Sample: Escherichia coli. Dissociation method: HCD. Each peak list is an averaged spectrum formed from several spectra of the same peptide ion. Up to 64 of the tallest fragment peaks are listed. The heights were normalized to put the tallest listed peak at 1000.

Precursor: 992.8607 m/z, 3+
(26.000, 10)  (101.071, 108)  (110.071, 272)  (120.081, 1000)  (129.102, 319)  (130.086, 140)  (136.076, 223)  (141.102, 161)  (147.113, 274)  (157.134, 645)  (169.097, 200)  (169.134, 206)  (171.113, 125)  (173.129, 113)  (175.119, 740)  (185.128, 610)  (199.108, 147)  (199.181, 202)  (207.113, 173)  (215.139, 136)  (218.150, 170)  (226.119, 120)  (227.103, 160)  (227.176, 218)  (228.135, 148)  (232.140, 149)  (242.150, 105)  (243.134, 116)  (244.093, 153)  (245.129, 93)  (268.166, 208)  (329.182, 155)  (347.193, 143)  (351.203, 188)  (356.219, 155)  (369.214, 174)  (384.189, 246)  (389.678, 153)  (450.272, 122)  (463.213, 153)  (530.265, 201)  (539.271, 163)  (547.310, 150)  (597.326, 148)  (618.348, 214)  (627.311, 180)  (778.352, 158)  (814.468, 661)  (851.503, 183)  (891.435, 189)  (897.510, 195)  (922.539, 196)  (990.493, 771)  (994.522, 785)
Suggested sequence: AIFPAGGATGEHLVSLLADENVPVATVEAK
Reliability: 60%
Other contenders: anything else, probability 40%
Fragment annotation: y1+ = 147.11 | y2+ = 218.15 | y3+ = 347.19 | y5+ = 547.31 | y6+ = 618.35 | y8+ = 814.47 | b2+ = 185.13 | y1-H2O+ = 129.10 | y1-NH3+ = 130.09 | y3-H2O+ = 329.18 | a2+ = 157.13 | internal PA-CO = 141.10 | internal PA = 169.10 | internal VA = 171.11 | internal LL-CO = 199.18 | internal PAG = 226.12 | internal LL = 227.18 | internal EN = 244.09 | internal FP = 245.13 | internal PVA = 268.17 | internal PVAT = 369.21 | internal PVATVE = 597.33 | imm H = 110.07 | imm F = 120.08